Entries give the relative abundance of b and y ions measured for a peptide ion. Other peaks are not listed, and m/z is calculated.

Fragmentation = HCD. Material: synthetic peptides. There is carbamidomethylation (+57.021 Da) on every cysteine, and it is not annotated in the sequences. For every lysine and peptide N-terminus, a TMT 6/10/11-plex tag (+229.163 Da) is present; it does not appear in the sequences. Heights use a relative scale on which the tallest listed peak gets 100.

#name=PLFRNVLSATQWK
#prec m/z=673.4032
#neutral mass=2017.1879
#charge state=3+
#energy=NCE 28
> 345.710;3 <y3++>
> 372.242;21 <b4++>
> 376.276;100 <y1>
> 429.263;14 <b5++>
> 440.307;10 <b2>
> 478.798;21 <b6++>
> 535.340;28 <b7++>
> 562.355;100 <y2>
> 578.856;28 <b8++>
> 587.375;10 <b3>
> 614.374;24 <b9++>
> 664.898;48 <b10++>
> 690.414;45 <y3>
> 728.927;55 <b11++>
> 789.951;10 <y11++>
> 791.461;45 <y4>
> 821.967;21 <b12++>
> 846.493;10 <y12++>
> 862.498;21 <y5>
> 949.530;45 <y6>
> 1062.615;17 <y7>
> 1161.683;7 <y8>
> 1227.741;14 <b9>
> 1275.726;7 <y9>
> 1328.789;10 <b10>
> 1456.847;10 <b11>

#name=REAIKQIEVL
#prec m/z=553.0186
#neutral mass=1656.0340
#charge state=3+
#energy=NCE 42
> 132.102;33 <y1>
> 193.639;10 <b1++>
> 231.170;22 <y2>
> 258.161;12 <b2++>
> 293.679;10 <b3++>
> 350.221;4 <b4++>
> 515.314;45 <b2>
> 528.850;49 <b5++>
> 571.871;14 <y8++>
> 586.351;6 <b3>
> 592.879;100 <b6++>
> 636.392;18 <y9++>
> 649.421;29 <b7++>
> 699.435;12 <b4>
> 713.943;67 <b8++>
> 763.477;2 <b9++>
> 1271.777;4 <y9>

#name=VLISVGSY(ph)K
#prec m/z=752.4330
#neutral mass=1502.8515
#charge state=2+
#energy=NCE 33
> 329.239;100 <b1>
> 376.276;20 <y1>
> 382.183;2 <y4++>
> 442.323;97 <b2>
> 475.233;2 <y6++>
> 555.407;88 <b3>
> 588.317;1 <y8++>
> 619.305;7 <y2>
> 642.439;43 <b4>
> 706.337;17 <y3>
> 741.507;37 <b5>
> 763.359;93 <y4>
> 798.529;11 <b6>
> 862.427;27 <y5>
> 885.561;5 <b7>
> 949.459;73 <y6>
> 1062.543;32 <y7>
> 1128.590;3 <b8>
> 1175.627;36 <y8>

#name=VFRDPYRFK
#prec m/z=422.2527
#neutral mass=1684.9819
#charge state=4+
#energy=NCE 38
> 313.859;2 <y5+++>
> 316.708;16 <b3++>
> 329.239;23 <b1>
> 340.226;6 <y3++>
> 374.221;73 <b4++>
> 376.276;31 <y1>
> 388.556;5 <b7+++>
> 421.758;10 <y4++>
> 422.748;30 <b5++>
> 453.257;3 <y8+++>
> 470.284;100 <y5++>
> 476.307;13 <b2>
> 504.279;9 <b6++>
> 523.344;23 <y2>
> 527.798;4 <y6++>

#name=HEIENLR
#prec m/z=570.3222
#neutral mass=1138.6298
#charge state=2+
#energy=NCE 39
> 175.119;100 <y1>
> 288.203;16 <y2>
> 367.229;51 <b1>
> 369.703;26 <b4++>
> 402.246;47 <y3>
> 426.724;34 <b5++>
> 483.266;5 <b6++>
> 496.272;80 <b2>
> 531.289;13 <y4>
> 609.356;34 <b3>
> 644.373;49 <y5>
> 738.398;41 <b4>
> 773.415;48 <y6>
> 852.441;56 <b5>

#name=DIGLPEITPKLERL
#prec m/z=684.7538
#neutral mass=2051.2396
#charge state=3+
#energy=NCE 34
> 288.203;21 <y2>
> 345.197;38 <b1>
> 417.246;3 <y3>
> 458.281;15 <b2>
> 492.824;31 <y6++>
> 515.303;41 <b3>
> 530.330;5 <y4>
> 543.348;26 <y7++>
> 599.890;44 <y8++>
> 628.387;100 <b4>
> 712.937;69 <y10++>
> 761.966;8 <b10++>
> 769.479;8 <y11++>
> 797.990;18 <y12++>
> 818.508;5 <b11++>
> 854.482;72 <b6>
> 883.029;18 <b12++>
> 984.640;28 <y6>
> 1068.614;8 <b8>
> 1085.688;13 <y7>
> 1198.772;5 <y8>

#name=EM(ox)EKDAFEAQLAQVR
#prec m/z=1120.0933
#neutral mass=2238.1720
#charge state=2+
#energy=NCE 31
> 175.119;38 <y1>
> 359.213;12 <b1>
> 473.283;12 <y4>
> 785.463;38 <y7>
> 802.952;25 <y12++>
> 940.991;25 <y14++>
> 983.503;12 <b13++>
> 1033.037;25 <b14++>
> 1061.574;12 <y9>
> 1107.576;38 <b5>
> 1132.611;100 <y10>
> 1247.638;25 <y11>

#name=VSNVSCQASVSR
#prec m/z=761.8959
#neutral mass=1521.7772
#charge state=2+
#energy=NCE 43
> 175.119;73 <y1>
> 262.151;23 <y2>
> 329.239;72 <b1>
> 361.219;12 <y3>
> 416.271;36 <b2>
> 448.251;18 <y4>
> 519.289;16 <y5>
> 530.314;100 <b3>
> 629.382;70 <b4>
> 647.347;15 <y6>
> 716.414;60 <b5>
> 807.378;15 <y7>
> 876.445;23 <b6>
> 894.410;33 <y8>
> 993.478;12 <y9>
> 1004.503;18 <b7>
> 1075.540;9 <b8>
> 1107.521;13 <y10>
> 1162.572;9 <b9>
> 1194.553;56 <y11>
> 1348.673;17 <b11>

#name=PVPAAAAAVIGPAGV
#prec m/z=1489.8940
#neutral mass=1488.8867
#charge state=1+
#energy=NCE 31
> 343.198;6 <y4>
> 400.219;6 <y5>
> 426.291;66 <b2>
> 594.381;18 <b4>
> 665.418;27 <b5>
> 736.456;28 <b6>
> 807.493;44 <b7>
> 878.530;85 <b8>
> 977.598;100 <b9>
> 1090.682;68 <b10>
> 1147.704;31 <b11>
> 1315.794;5 <b13>

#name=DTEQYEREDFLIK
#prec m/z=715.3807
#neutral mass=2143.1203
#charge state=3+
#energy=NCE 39
> 345.197;30 <b1>
> 376.276;77 <y1>
> 446.245;8 <b2>
> 489.360;49 <y2>
> 576.280;14 <b7++>
> 602.444;25 <y3>
> 639.866;2 <y8++>
> 640.801;5 <b8++>
> 698.315;100 <b9++>
> 703.346;39 <b4>
> 721.398;5 <y9++>
> 749.512;45 <y4>
> 771.849;14 <b10++>
> 785.427;12 <y10++>
> 828.391;16 <b11++>
> 849.949;4 <y11++>
> 864.539;10 <y5>
> 866.409;19 <b5>
> 884.933;10 <b12++>
> 900.472;19 <y12++>
> 1395.623;2 <b9>

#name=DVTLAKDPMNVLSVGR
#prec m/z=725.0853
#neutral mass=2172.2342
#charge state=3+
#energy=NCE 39
> 175.119;15 <y1>
> 232.140;6 <y2>
> 331.209;3 <y3>
> 345.197;25 <b1>
> 418.241;6 <y4>
> 444.266;11 <b2>
> 531.325;5 <y5>
> 543.850;11 <b6++>
> 545.313;12 <b3>
> 601.363;100 <b7++>
> 630.393;5 <y6>
> 649.890;2 <b8++>
> 658.397;9 <b4>
> 715.410;7 <b9++>
> 722.911;2 <y11++>
> 729.434;7 <b5>
> 744.436;4 <y7>
> 772.431;15 <b10++>
> 814.971;2 <y13++>
> 821.966;6 <b11++>
> 865.495;3 <y14++>
> 875.477;1 <y8>
> 878.508;2 <b12++>
> 915.029;3 <y15++>
> 922.024;2 <b13++>
> 972.530;55 <y9>
> 1000.069;2 <b15++>
> 1087.556;3 <y10>

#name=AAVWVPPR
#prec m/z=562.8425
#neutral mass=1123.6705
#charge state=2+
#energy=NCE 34
> 175.119;50 <y1>
> 272.172;13 <y2>
> 301.207;55 <b1>
> 369.224;100 <y3>
> 372.244;55 <b2>
> 468.293;18 <y4>
> 471.313;75 <b3>
> 654.372;25 <y5>
> 657.392;87 <b4>
> 753.441;15 <y6>
> 756.461;88 <b5>
> 824.478;23 <y7>
> 853.513;2 <b6>